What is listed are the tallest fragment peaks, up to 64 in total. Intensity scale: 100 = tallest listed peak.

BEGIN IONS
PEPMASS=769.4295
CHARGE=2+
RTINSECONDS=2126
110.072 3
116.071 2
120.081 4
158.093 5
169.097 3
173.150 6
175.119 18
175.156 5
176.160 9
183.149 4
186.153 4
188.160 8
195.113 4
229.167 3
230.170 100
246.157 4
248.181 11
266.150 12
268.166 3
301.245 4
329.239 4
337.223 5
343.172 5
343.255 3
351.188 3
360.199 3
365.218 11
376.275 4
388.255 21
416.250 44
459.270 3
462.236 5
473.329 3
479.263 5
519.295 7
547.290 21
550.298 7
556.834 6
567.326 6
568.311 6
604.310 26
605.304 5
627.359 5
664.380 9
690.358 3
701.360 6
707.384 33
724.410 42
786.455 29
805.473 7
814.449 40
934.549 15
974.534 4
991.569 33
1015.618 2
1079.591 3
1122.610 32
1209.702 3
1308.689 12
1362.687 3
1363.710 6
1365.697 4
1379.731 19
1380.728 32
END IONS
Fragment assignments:
y1 175.119
y2 246.157
y3 360.199
y4 459.270
y6 627.359
y7 724.410
y9 934.549
y10 991.569
y11 1122.610
b1 416.250
b2 547.290
b3 604.310
b4 701.360
b5 814.449
b8 1079.591
y1-NH3 158.093
y3-NH3 343.172
y7-NH3 707.384
y10-NH3 974.534
a1 388.255
a2 519.295
a5 786.455
internal PA 169.097
internal PP 195.113
internal PPA 266.150
internal GPI 268.166
internal GPIP 365.218
internal PPAVN 479.263
internal PPAVNA 550.298
intact tag 230.170
Best hit: (+229.16)-WMGPIPPAVNAR
Confidence: 0.99
Theoretical neutral mass: 1536.8438 Da
Mass error: +0.4 ppm
Intensity explained: 72%
Cleavages seen: 10 of 11
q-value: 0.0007
From protein: Glutathione S-transferase kappa 1 (GSTK1, Q9Y2Q3)
Observed mass: 1536.844 Da

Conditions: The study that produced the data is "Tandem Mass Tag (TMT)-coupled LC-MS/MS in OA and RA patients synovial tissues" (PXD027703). Species: Homo sapiens. Recorded for this sample: run type: fraction series; material: synovial tissue; mixed groups: rheumatoid arthritis pools and osteoarthritis pools; extract: high pH reversed-phase peptide fraction. Cleavage enzyme: trypsin. Acquisition: HCD on Q Exactive.